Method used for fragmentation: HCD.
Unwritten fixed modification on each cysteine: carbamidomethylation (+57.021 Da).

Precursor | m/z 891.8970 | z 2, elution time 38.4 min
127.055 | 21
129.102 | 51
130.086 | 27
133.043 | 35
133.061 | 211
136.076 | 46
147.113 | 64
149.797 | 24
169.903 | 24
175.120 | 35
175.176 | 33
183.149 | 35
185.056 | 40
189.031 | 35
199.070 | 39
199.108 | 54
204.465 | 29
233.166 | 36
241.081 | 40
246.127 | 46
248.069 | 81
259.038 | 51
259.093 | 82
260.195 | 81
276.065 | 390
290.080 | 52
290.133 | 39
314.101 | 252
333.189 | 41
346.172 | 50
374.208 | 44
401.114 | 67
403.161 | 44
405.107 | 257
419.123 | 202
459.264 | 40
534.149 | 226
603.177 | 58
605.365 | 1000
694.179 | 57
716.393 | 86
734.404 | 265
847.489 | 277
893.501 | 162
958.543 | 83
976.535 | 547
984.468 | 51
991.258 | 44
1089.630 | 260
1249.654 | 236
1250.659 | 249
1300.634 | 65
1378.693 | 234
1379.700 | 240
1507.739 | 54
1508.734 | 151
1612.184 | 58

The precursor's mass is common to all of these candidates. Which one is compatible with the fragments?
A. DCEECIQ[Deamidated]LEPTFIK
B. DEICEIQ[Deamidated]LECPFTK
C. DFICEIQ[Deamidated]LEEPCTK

A, that is, DCEECIQ[Deamidated]LEPTFIK.

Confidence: confident, 99%
Fragment annotation:
129.102,y1-H2O
130.086,y1-NH3
133.043,immonium C(cam)
147.113,y1
199.108,internal-PT
241.081,internal-EE-H2O
248.069,a2
259.093,internal-EE
260.195,y2
276.065,b2
290.080,internal-CE
401.114,internal-CEE-H2O
403.161,internal-ECI
405.107,b3
419.123,internal-CEE
534.149,b4
605.365,y5
694.179,b5
716.393,y6-H2O
734.404,y6
847.489,y7
976.535,y8
1089.630,y9
1249.654,y10
1250.659,y10 isotope
1378.693,y11
1379.700,y11 isotope
1507.739,y12